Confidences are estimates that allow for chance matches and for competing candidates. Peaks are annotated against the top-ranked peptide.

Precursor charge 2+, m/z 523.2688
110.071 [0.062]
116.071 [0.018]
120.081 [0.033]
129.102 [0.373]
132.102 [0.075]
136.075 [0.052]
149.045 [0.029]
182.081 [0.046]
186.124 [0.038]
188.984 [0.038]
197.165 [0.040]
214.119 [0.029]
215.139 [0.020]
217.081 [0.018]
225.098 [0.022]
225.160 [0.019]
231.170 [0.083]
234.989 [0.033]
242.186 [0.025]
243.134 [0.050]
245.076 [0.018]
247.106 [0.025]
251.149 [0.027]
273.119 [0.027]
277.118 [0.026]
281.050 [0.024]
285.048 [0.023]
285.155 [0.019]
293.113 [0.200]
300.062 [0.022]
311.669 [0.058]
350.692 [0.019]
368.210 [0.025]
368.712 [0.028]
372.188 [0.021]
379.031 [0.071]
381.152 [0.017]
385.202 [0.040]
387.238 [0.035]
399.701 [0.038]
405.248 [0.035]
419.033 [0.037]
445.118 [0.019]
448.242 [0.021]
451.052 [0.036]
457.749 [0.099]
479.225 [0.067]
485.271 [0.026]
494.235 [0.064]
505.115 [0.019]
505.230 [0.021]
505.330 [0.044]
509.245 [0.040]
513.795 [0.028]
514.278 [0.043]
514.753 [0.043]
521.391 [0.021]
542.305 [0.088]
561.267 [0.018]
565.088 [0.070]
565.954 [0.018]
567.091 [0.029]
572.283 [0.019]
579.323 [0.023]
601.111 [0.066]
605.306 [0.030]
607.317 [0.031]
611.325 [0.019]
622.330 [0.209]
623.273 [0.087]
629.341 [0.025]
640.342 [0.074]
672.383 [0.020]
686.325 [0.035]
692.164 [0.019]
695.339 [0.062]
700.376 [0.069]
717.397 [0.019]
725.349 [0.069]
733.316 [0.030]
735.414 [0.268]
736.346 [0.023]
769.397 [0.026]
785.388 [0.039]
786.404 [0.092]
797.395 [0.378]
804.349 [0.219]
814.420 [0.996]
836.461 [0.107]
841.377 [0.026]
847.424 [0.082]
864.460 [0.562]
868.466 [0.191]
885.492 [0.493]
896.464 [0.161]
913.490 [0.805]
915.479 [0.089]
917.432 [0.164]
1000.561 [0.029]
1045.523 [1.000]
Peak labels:
imm H 110.071
imm Y 136.075
y1 182.081
b2-NH3 225.160
b2 242.186
y2-H2O 293.113
b6²⁺ 311.669
b7²⁺ 368.210
int. AGDH 381.152
b5 485.271
parent-NH3²⁺ 514.753
y4 561.267
b6-NH3 605.306
b6 622.330
b7-H2O 717.397
y6 733.316
b7 735.414
y7 804.349
a8 836.461
b8-NH3 847.424
b8 864.460
y8 917.432
Putative IDs:
- KLAGDHIEY (99%)
Modifications: none; Formula: C47H72N12O15; Mass error: -0.9 ppm; Matched intensity: 24%; Bond coverage: 7 of 8; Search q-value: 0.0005; Source protein: Mitochondrial inner membrane protein OXA1L (OXA1L, Q15070); Organism: Homo sapiens; Residues the ladder does not order: G4-D5
Probably co-isolated: KYIHSANVL (2+), giving y1 132.102, y2 231.170, b3 405.248, b4 542.305, b5 629.341, y6 640.342, b6 700.376, b7 814.420, b8 913.490

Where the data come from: Sampled organism(s): Homo sapiens. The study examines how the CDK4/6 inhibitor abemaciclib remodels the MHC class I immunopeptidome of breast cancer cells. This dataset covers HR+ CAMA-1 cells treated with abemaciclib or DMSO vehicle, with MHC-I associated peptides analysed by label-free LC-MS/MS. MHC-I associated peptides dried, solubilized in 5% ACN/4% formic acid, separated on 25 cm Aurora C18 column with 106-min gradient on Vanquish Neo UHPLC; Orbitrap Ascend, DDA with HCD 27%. The sample: strain: CAMA-1; material: cell line; health: breast adenocarcinoma (HR+); treatment: abemaciclib. No digest: the peptides were measured without adding a protease. MS/MS acquired on LTQ FT.